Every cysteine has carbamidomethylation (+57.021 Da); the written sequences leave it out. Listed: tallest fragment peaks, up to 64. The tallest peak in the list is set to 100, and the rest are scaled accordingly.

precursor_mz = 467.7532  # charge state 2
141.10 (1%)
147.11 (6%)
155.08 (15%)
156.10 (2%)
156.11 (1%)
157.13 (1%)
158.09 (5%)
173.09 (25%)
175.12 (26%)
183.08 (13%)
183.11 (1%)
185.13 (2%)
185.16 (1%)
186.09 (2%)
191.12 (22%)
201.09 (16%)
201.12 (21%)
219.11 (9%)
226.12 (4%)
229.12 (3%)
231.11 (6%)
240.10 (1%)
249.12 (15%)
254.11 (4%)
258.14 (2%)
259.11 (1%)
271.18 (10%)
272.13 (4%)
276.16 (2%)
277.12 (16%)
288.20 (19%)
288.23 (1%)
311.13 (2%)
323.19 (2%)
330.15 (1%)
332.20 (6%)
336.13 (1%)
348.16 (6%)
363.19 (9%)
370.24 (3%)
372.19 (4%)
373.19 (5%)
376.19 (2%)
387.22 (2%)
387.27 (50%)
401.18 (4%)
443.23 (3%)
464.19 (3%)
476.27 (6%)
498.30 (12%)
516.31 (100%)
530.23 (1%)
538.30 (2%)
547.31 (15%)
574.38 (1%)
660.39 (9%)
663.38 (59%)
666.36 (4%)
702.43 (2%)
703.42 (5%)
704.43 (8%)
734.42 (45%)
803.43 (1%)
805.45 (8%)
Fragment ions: y1 +R (175.12); y2 +L (288.20); y3 +V (387.27); y4 +E (516.31); y5 +F (663.38); y5++ (332.20); y6 +A (734.42); y7 +A (805.45); b2 +EA (201.09); b3 +A (272.13); y1-NH3 (158.09); y2-NH3 (271.18); y3-NH3 (370.24); y4-H2O (498.30); y5-H2O++ (323.19); b2-H2O (183.08); b3-H2O (254.11); b4-H2O (401.18); b5-H2O (530.23); a2 (173.09); int(AF-CO) (191.12); int(EV-CO) (201.12); int(AF) (219.11); int(EV) (229.12); int(FE-CO) (249.12); int(FE-H2O) (259.11); int(FE) (277.12); int(AFE) (348.16); int(FEV) (376.19)
Suggested sequence: EAAFEVLR (confidence 99%)
Precursor error: -0.1 ppm; Backbone bonds with an ion: 7 of 7; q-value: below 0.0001; Observed mass: 933.492 Da

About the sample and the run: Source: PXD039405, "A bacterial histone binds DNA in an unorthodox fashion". Sample details: organism: Bdellovibrio bacteriovorus; material: cells; extract: whole cell extract; method: Q Exactive, HCD, 120 min gradient. The protein sample was treated with trypsin for digestion. Fragmentation mode: HCD.